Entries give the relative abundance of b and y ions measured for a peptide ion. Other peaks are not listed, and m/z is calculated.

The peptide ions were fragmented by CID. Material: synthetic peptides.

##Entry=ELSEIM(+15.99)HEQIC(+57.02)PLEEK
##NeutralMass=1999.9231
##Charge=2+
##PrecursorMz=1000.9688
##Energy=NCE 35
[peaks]
mass=615.335, height=1.00 = y5
mass=1386.603, height=0.97 = b11
mass=775.365, height=0.95 = y6
mass=1226.572, height=0.74 = b10
mass=1282.610, height=0.66 = y10
mass=936.448, height=0.63 = y15++
mass=1145.551, height=0.61 = y9
mass=879.906, height=0.50 = y14++
mass=1429.645, height=0.47 = y11
mass=771.868, height=0.39 = y12++
mass=888.450, height=0.37 = y7
mass=1725.782, height=0.37 = b14
mass=1016.508, height=0.34 = y8
mass=985.430, height=0.32 = b8
mass=1113.488, height=0.24 = b9
mass=836.389, height=0.21 = y13++
mass=856.387, height=0.21 = b7
mass=715.326, height=0.18 = y11++
mass=927.916, height=0.13 = b15++
mass=459.209, height=0.11 = b4
mass=1542.729, height=0.11 = y12
mass=1596.740, height=0.11 = b13
mass=405.198, height=0.08 = y3
mass=508.758, height=0.08 = y8++
mass=641.808, height=0.08 = y10++
mass=1854.825, height=0.08 = b15
mass=572.293, height=0.05 = b5
mass=613.790, height=0.05 = b10++
mass=719.328, height=0.05 = b6
mass=742.331, height=0.05 = b12++
mass=798.873, height=0.05 = b13++
mass=863.395, height=0.05 = b14++
mass=518.282, height=0.03 = y4
mass=573.279, height=0.03 = y9++
mass=693.805, height=0.03 = b11++
//

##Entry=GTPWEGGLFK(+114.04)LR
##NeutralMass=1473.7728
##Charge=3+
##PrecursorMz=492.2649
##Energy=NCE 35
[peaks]
mass=658.859, height=1.00 = y10++
mass=339.208, height=0.04 = y4++
mass=159.076, height=0.03 = b2
mass=610.333, height=0.03 = y9++
mass=288.203, height=0.02 = y2
mass=452.772, height=0.02 = y7++
mass=530.341, height=0.02 = y3
mass=677.409, height=0.02 = y4
//

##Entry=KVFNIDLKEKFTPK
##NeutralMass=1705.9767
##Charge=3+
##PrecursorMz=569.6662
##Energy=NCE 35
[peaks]
mass=740.414, height=1.00 = y12++
mass=495.803, height=0.47 = y8++
mass=717.393, height=0.21 = b6
mass=732.417, height=0.20 = b12++
mass=553.316, height=0.14 = y9++
mass=749.419, height=0.08 = y6
mass=789.948, height=0.08 = y13++
mass=780.943, height=0.07 = b13++
mass=666.880, height=0.06 = y11++
mass=228.171, height=0.04 = b2
mass=609.858, height=0.04 = y10++
mass=375.239, height=0.03 = b3
mass=544.311, height=0.03 = b9++
mass=620.377, height=0.03 = y5
mass=244.166, height=0.02 = y2
mass=439.261, height=0.02 = y7++
mass=492.282, height=0.02 = y4
mass=602.366, height=0.02 = b5
mass=608.358, height=0.02 = b10++
mass=681.893, height=0.02 = b11++
mass=359.200, height=0.01 = b6++
mass=489.282, height=0.01 = b4
mass=830.477, height=0.01 = b7
mass=877.514, height=0.01 = y7
//

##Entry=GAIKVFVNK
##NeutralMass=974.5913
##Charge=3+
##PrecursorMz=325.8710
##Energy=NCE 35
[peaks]
mass=424.274, height=1.00 = y7++
mass=129.066, height=0.65 = b2
mass=367.732, height=0.55 = y6++
mass=360.224, height=0.29 = y3
mass=606.361, height=0.19 = y5
mass=242.150, height=0.13 = b3
mass=254.150, height=0.13 = y4++
mass=261.156, height=0.13 = y2
mass=507.293, height=0.13 = y4
mass=469.313, height=0.10 = b5
mass=459.792, height=0.06 = y8++
mass=616.382, height=0.06 = b6
mass=308.694, height=0.03 = b6++
//